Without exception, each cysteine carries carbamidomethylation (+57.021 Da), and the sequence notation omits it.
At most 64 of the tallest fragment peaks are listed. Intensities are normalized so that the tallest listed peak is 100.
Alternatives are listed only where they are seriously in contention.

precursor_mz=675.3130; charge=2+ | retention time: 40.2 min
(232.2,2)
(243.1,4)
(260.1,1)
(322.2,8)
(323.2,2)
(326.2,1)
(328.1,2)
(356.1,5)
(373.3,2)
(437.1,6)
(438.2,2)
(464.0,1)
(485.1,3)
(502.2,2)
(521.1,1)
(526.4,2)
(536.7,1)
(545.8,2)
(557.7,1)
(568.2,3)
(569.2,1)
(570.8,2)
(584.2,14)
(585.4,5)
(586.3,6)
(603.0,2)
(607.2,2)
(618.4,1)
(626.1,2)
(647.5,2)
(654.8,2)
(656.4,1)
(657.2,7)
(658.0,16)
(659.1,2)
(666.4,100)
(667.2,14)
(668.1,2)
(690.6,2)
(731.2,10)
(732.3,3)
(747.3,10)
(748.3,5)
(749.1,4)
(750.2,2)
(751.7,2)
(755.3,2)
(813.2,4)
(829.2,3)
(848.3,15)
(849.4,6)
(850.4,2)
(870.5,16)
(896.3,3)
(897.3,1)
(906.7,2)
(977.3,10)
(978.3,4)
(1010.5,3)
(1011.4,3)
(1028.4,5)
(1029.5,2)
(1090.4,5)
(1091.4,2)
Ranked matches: {"QMIETYFDFR": "99%"}
PTMs: none
Theoretical neutral mass: 1348.6122 Da
Precursor mass error: -0.5 ppm
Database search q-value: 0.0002
Order not shown by the fragments: Q1-M2, F9-R10
Interpreted peaks: 243.1 = b2-NH3 | 322.2 = y2 | 356.1 = b3-NH3 | 373.3 = b3 | 437.1 = y3 | 438.2 = y3 isotope | 485.1 = b4-NH3 | 584.2 = y4 | 586.3 = b5-NH3 | 666.4 = precursor-H2O++ | 747.3 = y5 | 848.3 = y6 | 849.4 = y6 isotope | 896.3 = b7-NH3 | 897.3 = b7-NH3 isotope | 977.3 = y7 | 978.3 = y7 isotope | 1010.5 = b8-H2O | 1028.4 = b8 | 1029.5 = b8 isotope | 1090.4 = y8 | 1091.4 = y8 isotope

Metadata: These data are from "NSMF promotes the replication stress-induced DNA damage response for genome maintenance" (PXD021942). Origin (species): Homo sapiens. Sample conditions: strain: HEK293T; material: cell lysate; extract: FLAG-M2 immunoprecipitation, in-gel digest. Proteins were subjected to digestion with trypsin. MS/MS on Orbitrap Fusion Lumos, fragmentation by CID. Low-resolution MS/MS; allow 0.5 m/z on fragment masses.